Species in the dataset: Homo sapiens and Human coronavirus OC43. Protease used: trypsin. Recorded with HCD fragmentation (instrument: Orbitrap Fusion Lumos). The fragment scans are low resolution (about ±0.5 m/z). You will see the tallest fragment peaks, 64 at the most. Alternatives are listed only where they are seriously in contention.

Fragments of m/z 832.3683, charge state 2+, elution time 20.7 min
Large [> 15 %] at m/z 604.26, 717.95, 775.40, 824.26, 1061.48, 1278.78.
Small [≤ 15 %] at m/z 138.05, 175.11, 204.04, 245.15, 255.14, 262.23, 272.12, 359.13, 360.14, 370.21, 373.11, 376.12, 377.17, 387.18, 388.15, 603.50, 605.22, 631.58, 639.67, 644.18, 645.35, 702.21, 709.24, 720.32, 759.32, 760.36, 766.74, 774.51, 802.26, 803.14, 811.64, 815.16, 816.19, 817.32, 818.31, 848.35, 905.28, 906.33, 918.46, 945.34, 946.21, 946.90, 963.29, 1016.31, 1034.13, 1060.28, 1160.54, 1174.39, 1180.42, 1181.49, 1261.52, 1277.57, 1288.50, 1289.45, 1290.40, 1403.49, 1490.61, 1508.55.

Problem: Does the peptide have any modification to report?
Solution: None to report.

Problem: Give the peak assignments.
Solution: y1 (175.11) | y2-17 (245.15) | b3-17 (370.21) | y3 (376.12) | y3+i (377.17) | b3 (387.18) | b3+i (388.15) | y5 (604.26) | b6 (759.32) | precursor-17^2 (824.26) | y7 (848.35) | y8 (905.28) | b8 (945.34) | b9 (1060.28) | y11 (1277.57) | b11 (1288.50)

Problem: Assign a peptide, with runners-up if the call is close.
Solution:
  DDRPFQGEDVENSR: 0.98

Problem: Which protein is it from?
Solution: Afadin (AFDN, P55196, Homo sapiens), residues 184 to 197.